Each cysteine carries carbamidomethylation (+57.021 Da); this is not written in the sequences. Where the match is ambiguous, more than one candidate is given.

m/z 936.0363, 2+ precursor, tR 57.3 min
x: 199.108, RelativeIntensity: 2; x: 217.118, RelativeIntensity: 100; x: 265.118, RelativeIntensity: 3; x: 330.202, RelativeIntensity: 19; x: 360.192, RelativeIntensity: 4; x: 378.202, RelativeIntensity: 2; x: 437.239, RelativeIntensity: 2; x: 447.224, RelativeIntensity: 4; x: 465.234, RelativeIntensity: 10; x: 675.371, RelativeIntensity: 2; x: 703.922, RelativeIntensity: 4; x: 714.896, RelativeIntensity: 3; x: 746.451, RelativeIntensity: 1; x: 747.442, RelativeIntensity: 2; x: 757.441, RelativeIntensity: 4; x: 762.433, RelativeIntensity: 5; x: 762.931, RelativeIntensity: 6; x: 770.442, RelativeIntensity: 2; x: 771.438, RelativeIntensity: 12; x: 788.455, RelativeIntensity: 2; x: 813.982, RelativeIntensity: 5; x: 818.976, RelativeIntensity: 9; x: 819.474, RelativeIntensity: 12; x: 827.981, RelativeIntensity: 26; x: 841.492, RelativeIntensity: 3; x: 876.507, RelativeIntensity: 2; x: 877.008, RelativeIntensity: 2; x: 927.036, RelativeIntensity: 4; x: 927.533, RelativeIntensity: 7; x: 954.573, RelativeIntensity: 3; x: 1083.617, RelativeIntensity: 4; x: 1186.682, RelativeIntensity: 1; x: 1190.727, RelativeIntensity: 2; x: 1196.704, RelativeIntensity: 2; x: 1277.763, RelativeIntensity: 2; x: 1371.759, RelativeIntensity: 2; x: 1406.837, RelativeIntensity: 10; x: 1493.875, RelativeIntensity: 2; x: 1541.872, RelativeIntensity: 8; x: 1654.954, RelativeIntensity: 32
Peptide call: YTLSPLLELRANGLLPT
Est. probability: 99%
Calculated mass: 1870.0564 Da
Share of listed intensity explained: 96%
Backbone bonds with an ion: 13 of 16
Neutral mass: 1870.058 Da
Order taken from the database: Y1-T2, P5-L6, A11-N12
Annotated peaks: y2 217.118, b15 1654.954, b15^2+ 827.981, y3 330.202, b14^2+ 771.438, b15-NH3^2+ 819.474, y13 1406.837, b4 465.234, b15-H2O^2+ 818.976, b14 1541.872, p-H2O^2+ isotope 927.533, b14-NH3^2+ 762.931, b14-H2O^2+ 762.433, b3-H2O 360.192, y13^2+ 703.922, y10 1083.617, b4-H2O 447.224, p-H2O^2+ 927.036, y8 841.492, y9 954.573, b2 265.118, b13^2+ 714.896, b16^2+ isotope 877.008, y14 1493.875, b7 788.455, b16^2+ 876.507, y11 1196.704, b6 675.371, a4 437.239, y14^2+ 747.442, b3 378.202, y2-H2O 199.108, b7-H2O 770.442, b12 1371.759, b10 1186.682

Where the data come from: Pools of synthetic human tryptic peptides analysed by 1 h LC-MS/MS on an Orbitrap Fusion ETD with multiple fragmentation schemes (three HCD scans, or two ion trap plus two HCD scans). The sample: run type: standard. Spectra were acquired by HCD fragmentation. No biological sample was used; the peptides were synthesised.